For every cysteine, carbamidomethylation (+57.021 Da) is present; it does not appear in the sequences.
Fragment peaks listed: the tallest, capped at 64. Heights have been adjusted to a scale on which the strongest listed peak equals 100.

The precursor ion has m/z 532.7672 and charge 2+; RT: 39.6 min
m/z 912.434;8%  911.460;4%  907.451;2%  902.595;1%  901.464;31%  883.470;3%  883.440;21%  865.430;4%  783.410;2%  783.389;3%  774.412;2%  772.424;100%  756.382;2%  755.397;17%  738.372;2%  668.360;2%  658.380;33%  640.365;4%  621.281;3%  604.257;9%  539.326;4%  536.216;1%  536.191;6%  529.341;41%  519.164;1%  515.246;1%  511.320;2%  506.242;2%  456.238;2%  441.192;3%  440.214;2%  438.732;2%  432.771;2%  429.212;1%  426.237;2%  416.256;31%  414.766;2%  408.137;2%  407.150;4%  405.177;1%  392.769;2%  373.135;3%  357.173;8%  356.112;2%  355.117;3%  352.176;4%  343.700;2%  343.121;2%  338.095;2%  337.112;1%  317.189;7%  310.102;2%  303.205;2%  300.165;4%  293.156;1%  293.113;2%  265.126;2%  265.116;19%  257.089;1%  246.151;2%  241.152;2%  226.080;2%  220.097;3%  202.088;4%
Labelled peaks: 246.151 is y2+, 317.189 is y3+, 416.256 is y4+, 529.341 is y5+, 658.380 is y6+, 772.424 is y7+, 901.464 is y8+, 293.113 is b2+, 407.150 is b3+, 536.191 is b4+, 300.165 is y3-NH3+, 640.365 is y6-H2O+, 755.397 is y7-NH3+, 519.164 is b4-NH3+, 265.116 is a2+, 357.173 is internal-NEL, 456.238 is internal-NELV
Leading candidate: YENELVAAR, probability 0.99
Mods: none
Elemental formula: C46H73N13O16
Calculated mass: 1063.5298 Da
Matched intensity: 70%
Cleavages seen: 7 of 8
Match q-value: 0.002
Source protein: Zona pellucida sperm-binding protein 4 (ZP4, Q9BH11)
Position in protein: 255-263
Taxon: Bos taurus
Measured neutral mass: 1063.520 Da
Peptide ends: one end was not made by the enzyme
Order not fixed by the main ion series: A8-R9

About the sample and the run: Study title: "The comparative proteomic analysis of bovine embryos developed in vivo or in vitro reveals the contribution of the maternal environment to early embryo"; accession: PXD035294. organism=Bos taurus. Peptides were generated by digestion with trypsin. MS used: timsTOF.